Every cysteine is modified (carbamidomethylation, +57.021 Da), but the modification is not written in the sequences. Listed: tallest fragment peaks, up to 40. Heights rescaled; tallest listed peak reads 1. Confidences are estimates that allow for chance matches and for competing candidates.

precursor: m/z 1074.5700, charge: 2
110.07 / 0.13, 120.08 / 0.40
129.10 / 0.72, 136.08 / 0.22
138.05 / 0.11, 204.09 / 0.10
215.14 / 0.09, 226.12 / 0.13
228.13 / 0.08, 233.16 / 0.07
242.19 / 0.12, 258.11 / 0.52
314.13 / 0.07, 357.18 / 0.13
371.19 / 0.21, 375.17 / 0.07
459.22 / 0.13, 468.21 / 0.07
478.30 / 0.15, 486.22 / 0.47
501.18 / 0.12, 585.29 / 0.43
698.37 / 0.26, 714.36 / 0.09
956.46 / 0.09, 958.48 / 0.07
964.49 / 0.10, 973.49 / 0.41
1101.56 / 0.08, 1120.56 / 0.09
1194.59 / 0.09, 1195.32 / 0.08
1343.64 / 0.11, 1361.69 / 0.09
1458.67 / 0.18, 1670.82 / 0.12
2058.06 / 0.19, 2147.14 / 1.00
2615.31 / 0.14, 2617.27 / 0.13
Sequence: (ac)-SGALDVLQMKEEDVLKFLA
Confidence in the match: near certain, 99%
Other candidates: nothing close
Elemental formula: C96H158N22O31S | Calculated monoisotopic mass: 2147.1184 Da | Precursor mass error: +3.3 ppm | Protein match: Small ribosomal subunit protein uS2 (Rpsa, P14206) | Organism: Mus musculus | Observed mass: 2147.125 Da
Ion assignments:
ion	m/z
immonium F	120.08
int LK	242.19
b3	258.11
int GALD	357.18
b4	371.19
b5-H2O	468.21
y4	478.30
b5	486.22
b6	585.29
b7	698.37
b17-H2O++	964.49
b17++	973.49
b12	1343.64
b13	1458.67
b15	1670.82

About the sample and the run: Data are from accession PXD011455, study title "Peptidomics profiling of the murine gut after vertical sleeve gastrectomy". The sample was sourced from Mus musculus. Sample details: extract: 80% acetonitrile supernatant, HLB solid phase extraction, reduced and alkylated peptides. These are peptides measured without any protease digest. Spectrometer: Q Exactive.